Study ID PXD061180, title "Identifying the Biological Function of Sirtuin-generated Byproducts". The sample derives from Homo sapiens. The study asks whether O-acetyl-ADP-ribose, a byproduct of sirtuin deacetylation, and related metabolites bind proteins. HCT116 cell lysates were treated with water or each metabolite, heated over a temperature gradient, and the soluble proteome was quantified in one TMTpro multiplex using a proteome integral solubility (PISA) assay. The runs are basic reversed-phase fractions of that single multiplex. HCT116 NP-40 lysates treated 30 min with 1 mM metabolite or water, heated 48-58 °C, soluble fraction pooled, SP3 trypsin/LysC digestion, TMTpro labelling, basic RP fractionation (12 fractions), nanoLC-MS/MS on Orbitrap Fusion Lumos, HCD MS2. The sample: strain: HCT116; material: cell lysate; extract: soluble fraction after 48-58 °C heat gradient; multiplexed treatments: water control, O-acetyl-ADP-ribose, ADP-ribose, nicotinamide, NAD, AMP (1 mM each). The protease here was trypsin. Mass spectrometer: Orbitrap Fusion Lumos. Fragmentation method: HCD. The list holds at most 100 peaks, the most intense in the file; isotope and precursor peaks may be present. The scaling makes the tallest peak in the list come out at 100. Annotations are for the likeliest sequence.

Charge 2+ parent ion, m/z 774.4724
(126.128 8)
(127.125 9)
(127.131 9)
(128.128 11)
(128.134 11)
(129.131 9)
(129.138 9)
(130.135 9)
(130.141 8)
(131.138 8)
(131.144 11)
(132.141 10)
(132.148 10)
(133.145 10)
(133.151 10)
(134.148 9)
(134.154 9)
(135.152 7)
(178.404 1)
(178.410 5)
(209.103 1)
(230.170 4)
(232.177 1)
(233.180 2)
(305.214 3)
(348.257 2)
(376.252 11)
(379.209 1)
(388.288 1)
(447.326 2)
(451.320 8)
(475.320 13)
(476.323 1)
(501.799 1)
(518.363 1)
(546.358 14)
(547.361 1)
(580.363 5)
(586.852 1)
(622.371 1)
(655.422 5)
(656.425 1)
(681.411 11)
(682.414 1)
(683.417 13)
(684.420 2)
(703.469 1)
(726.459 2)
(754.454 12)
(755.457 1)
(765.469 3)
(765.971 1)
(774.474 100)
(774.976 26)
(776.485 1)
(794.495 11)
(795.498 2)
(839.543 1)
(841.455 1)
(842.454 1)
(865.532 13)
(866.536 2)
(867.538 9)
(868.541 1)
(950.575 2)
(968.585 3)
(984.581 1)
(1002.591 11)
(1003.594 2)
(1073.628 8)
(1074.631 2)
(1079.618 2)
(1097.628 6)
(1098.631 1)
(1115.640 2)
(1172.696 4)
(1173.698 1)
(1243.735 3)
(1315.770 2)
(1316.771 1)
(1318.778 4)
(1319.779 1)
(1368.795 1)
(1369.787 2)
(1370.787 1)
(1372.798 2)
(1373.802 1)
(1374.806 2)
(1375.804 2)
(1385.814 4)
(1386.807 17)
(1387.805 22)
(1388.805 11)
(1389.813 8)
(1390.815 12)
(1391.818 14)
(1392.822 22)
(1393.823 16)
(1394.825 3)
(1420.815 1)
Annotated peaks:
y1 451.32
y2 580.36
y3 681.41
y4 794.50
y5 865.53
y6 1002.59
y6++ 501.80
y7 1073.63
y8 1172.70
y8++ 586.85
b1 376.25
b2 475.32
b3 546.36
b4 683.42
b5 754.45
b6 867.54
b7 968.59
b8 1097.63
y4-H2O 776.49
y6-H2O 984.58
b7-H2O 950.58
b8-H2O 1079.62
a1 348.26
a2 447.33
a3 518.36
a4 655.42
a5 726.46
a6 839.54
p-H2O++ 765.47
p++ 774.47
AH internal 209.10
VAHA internal 379.21
cleaved tag 305.21
tag reporter 126.13
tag reporter 127.13
tag reporter 127.13
tag reporter 128.13
tag reporter 128.13
tag reporter 129.13
tag reporter 129.14
tag reporter 130.14
tag reporter 130.14
tag reporter 131.14
tag reporter 131.14
tag reporter 132.14
tag reporter 132.15
tag reporter 133.15
tag reporter 133.15
tag reporter 134.15
tag reporter 134.15
tag reporter 135.15
b2 13C 476.32
b3 13C 547.36
a4 13C 656.43
y3 13C 682.41
b4 13C 684.42
b5 13C 755.46
p-H2O++ 13C 765.97
p++ 13C 774.98
y4 13C 795.50
y5 13C 866.54
b6 13C 868.54
y6 13C 1003.59
y7 13C 1074.63
b8 13C 1098.63
y8 13C 1173.70
Peptide call: (+304.21)-AVAHALTEK(+304.21) (very high)
Explained intensity: 74%
Bond coverage: 8 of 8
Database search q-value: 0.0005
Order not shown by the fragments: none